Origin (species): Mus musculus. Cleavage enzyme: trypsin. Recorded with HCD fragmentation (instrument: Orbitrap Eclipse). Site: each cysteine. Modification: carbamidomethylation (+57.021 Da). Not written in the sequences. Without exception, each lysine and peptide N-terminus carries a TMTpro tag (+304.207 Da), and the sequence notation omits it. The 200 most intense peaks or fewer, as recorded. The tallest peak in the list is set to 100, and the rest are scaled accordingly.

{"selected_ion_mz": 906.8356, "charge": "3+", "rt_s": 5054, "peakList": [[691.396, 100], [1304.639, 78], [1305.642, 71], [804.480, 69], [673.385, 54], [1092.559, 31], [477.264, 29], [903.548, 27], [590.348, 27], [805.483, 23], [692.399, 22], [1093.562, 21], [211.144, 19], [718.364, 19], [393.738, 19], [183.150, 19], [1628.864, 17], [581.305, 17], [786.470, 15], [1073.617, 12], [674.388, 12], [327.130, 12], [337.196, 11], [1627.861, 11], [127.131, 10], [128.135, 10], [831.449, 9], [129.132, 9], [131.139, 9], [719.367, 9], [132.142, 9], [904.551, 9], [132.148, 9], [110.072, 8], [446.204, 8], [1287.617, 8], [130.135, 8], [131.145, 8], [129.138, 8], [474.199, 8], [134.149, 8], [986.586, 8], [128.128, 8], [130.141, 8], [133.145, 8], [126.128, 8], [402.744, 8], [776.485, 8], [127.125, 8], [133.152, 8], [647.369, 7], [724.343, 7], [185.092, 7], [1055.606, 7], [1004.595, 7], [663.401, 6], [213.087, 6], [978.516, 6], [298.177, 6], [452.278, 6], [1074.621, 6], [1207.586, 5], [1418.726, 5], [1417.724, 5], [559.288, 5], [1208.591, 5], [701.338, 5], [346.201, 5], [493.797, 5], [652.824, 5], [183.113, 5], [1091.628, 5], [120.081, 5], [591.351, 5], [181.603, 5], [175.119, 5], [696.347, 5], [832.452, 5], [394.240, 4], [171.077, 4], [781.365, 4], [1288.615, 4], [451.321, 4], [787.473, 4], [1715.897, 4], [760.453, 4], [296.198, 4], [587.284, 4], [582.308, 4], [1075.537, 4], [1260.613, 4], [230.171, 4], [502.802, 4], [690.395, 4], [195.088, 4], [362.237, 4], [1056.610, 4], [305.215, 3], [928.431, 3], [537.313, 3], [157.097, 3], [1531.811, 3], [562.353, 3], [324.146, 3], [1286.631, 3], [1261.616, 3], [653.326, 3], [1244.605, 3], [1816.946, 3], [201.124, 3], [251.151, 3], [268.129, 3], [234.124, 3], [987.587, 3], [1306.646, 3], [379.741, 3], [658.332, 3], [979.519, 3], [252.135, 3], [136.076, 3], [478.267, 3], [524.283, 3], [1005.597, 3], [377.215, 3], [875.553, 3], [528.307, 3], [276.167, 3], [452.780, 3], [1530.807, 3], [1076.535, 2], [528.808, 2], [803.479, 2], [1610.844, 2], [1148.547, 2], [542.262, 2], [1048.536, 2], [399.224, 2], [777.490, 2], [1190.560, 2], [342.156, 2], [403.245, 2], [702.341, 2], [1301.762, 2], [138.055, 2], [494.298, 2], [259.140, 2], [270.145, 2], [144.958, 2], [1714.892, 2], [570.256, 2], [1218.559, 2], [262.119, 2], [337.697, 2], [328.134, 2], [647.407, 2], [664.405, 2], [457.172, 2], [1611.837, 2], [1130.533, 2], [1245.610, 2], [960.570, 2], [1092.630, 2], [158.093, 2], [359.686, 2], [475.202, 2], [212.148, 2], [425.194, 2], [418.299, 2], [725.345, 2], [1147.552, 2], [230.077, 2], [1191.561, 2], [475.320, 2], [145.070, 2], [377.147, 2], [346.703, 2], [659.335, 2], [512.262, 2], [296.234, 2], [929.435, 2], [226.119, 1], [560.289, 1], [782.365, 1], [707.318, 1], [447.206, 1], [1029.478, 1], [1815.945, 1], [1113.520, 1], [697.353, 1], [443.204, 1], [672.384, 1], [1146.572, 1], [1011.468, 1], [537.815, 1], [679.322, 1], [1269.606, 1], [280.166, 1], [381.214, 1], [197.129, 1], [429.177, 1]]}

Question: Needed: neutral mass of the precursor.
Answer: From (m/z − 1.00728) × 3 we get 2717.485 Da.

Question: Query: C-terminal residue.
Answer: Arginine, symbol R.

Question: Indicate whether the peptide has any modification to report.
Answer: Nope.

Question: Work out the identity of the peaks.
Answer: 175.119 = y1, 276.167 = y2, 377.215 = y3, 524.283 = y4, 581.305 = y5, 718.364 = y6, 359.686 = y6 2+, 831.449 = y7, 978.516 = y8, 1092.559 = y9, 1207.586 = y10, 1304.639 = y11, 652.824 = y11 2+, 1417.724 = y12, 1530.807 = y13, 1627.861 = y14, 1714.892 = y15, 1815.945 = y16, 362.237 = b1, 477.264 = b2, 590.348 = b3, 691.396 = b4, 804.480 = b5, 903.548 = b6, 1004.595 = b7, 1091.628 = b8, 1301.762 = b10, 158.093 = y1-NH3, 259.140 = y2-NH3, 701.338 = y6-NH3, 1075.537 = y9-NH3, 1190.560 = y10-NH3, 1286.631 = y11-H2O, 1287.617 = y11-NH3, 1610.844 = y14-NH3, 673.385 = b4-H2O, 786.470 = b5-H2O, 986.586 = b7-H2O, 1073.617 = b8-H2O, 562.353 = a3, 663.401 = a4, 776.485 = a5, 875.553 = a6, 157.097 = int SP-CO, 183.113 = int VT-H2O, 183.150 = int PL-CO, 185.092 = int SP, 195.088 = int HG, 201.124 = int VT, 211.144 = int PL, 213.087 = int PD, 230.077 = int DN, 234.124 = int NF-CO, 251.151 = int LH, 262.119 = int NF, 280.166 = int SPL-H2O, 298.177 = int SPL, 327.130 = int PDN, 342.156 = int HGF, 377.147 = int DNF, 399.224 = int TSPL, 443.204 = int HGFT, 474.199 = int PDNF, 512.262 = int NFLH, 587.284 = int PDNFL, 724.343 = int PDNFLH, 110.072 = Imm-H, 120.081 = Imm-F, 305.215 = tag ion, 126.128 = reporter, 127.125 = reporter, 127.131 = reporter, 128.128 = reporter, 128.135 = reporter, 129.132 = reporter, 129.138 = reporter, 130.135 = reporter, 130.141 = reporter, 131.139 = reporter, 131.145 = reporter, 132.142 = reporter, 132.148 = reporter, 133.145 = reporter, 133.152 = reporter, 134.149 = reporter, 212.148 = int PL iso1, 328.134 = int PDN iso1, 475.202 = int PDNF iso1, 478.267 = b2 iso1, 582.308 = y5 iso1, 591.351 = b3 iso1, 653.326 = y11 2+ iso1, 664.405 = a4 iso1, 674.388 = b4-H2O iso1, 692.399 = b4 iso1, 702.341 = y6-NH3 iso1, 719.367 = y6 iso1, 725.345 = int PDNFLH iso1, 777.490 = a5 iso1, 787.473 = b5-H2O iso1, 805.483 = b5 iso1, 832.452 = y7 iso1, 904.551 = b6 iso1, 979.519 = y8 iso1, 987.587 = b7-H2O iso1, 1005.597 = b7 iso1, 1074.621 = b8-H2O iso1, 1076.535 = y9-NH3 iso1, 1092.630 = b8 iso1, 1093.562 = y9 iso1, 1191.561 = y10-NH3 iso1, 1208.591 = y10 iso1, 1288.615 = y11-NH3 iso1, 1305.642 = y11 iso1, 1306.646 = y11 iso2, 1418.726 = y12 iso1, 1531.811 = y13 iso1, 1611.837 = y14-NH3 iso1, 1628.864 = y14 iso1

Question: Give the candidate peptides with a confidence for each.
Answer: GDLTIVTSPLIPDNFLHGFTTR
Conf.: 0.99
Other candidates: -